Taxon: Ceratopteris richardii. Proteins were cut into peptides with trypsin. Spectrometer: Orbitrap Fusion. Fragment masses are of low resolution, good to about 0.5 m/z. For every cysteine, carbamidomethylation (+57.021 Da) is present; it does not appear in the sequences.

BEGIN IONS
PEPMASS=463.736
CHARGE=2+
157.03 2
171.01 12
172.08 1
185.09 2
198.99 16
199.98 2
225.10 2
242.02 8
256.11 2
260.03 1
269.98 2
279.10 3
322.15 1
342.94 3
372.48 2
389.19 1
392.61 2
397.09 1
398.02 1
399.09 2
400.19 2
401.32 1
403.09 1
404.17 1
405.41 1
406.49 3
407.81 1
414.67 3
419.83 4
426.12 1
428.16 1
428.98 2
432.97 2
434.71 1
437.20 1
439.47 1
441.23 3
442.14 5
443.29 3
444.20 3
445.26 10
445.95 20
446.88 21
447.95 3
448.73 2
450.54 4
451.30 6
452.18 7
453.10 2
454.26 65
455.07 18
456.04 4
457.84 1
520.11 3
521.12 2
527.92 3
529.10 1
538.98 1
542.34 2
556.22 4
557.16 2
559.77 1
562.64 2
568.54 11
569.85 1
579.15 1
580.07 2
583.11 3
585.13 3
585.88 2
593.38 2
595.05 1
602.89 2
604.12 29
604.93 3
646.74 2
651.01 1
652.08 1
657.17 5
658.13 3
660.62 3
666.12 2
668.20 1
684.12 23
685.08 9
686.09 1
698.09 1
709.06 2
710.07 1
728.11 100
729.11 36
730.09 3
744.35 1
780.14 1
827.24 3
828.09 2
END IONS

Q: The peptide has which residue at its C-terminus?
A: Residue: lysine (K).

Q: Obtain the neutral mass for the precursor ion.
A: The m/z less the proton mass (1.00728), all multiplied by 2, is 925.457 Da.

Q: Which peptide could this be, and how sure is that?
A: {"VVAEMSYK": "95%"}

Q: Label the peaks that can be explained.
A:
* 657.17 = y5
* 728.11 = y6
* 827.24 = y7
* 198.99 = b2
* 399.09 = b4
* 171.01 = a2
* 242.02 = a3
* 454.26 = prec-H2O^2+
* 729.11 = y6 isotope

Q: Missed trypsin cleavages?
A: Zero missed sites.